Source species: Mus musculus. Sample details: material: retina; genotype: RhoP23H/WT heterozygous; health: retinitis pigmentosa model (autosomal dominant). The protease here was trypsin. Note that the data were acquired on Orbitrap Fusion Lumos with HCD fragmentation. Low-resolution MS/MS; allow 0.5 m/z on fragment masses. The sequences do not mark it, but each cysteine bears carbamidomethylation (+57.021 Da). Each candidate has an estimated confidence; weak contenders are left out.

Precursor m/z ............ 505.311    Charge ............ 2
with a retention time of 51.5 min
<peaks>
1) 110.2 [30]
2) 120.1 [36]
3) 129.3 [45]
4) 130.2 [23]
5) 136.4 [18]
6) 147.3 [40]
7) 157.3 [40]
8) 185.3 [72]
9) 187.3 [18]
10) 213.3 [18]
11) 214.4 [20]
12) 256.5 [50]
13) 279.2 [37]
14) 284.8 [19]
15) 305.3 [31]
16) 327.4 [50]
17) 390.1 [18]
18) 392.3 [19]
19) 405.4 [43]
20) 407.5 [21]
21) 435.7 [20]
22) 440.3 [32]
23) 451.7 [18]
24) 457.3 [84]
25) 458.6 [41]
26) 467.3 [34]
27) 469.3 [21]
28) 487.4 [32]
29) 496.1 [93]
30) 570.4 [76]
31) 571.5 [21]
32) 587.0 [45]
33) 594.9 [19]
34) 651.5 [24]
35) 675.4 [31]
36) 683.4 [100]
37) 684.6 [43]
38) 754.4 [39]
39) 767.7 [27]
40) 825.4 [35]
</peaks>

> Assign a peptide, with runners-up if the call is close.
LAAALLGAGPR [almost certain, 99%]

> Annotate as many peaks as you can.
mz,ion
157.3,a2 or y1-H2O
185.3,b2
327.4,b4
440.3,b5
457.3,y5
496.1,precursor-H2O++
570.4,y6
571.5,y6 M+1
683.4,y7
754.4,y8
825.4,y9